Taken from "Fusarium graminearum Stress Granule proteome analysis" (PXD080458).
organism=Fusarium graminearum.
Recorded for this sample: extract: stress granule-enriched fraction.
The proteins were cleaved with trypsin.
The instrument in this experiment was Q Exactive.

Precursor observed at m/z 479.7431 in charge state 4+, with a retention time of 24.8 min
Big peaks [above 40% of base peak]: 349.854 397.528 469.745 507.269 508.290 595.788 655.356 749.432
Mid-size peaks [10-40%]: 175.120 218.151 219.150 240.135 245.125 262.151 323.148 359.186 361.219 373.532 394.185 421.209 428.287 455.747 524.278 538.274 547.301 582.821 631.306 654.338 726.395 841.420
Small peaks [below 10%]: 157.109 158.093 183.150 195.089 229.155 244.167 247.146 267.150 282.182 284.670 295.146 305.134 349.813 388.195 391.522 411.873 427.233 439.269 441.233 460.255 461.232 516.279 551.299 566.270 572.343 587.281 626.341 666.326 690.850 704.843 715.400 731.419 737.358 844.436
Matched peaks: 175.120 = y1 +R, 262.151 = y2 +S, 361.219 = y3 +V, 508.290 = y4 +F, 655.356 = y5 +F, 726.395 = y6 +A, 841.420 = y7 +D, 421.209 = y7(2+), 284.670 = b5(2+), 441.233 = b8(2+) +PES, 469.745 = b9(2+) +G, 538.274 = b10(2+) +H, 359.186 = b10(3+), 595.788 = b11(2+) +D, 397.528 = b11(3+), 631.306 = b12(2+) +A, 704.843 = b13(2+) +F, 157.109 = y1-18, 158.093 = y1-17, 245.125 = y2-17, 461.232 = b9-17(2+), 219.150 = int FV-28, 247.146 = int FV, 267.150 = int FF-28, 295.146 = int FF
Interpretation: RPSARPESGHDAFFVSR (near certain)
Mods: none
Calculated mass: 1914.9449 Da
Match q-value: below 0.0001
Observed mass: 1914.943 Da
Likely interfering peptide: HGQALFVASEKPSHPIAK, charge 4, m/z 480.01; its peaks: 195.089 = b2, 218.151 = y2, 323.148 = b3, 394.185 = b4, 428.287 = y4, 507.269 = b5, 654.338 = b6, 749.432 = y7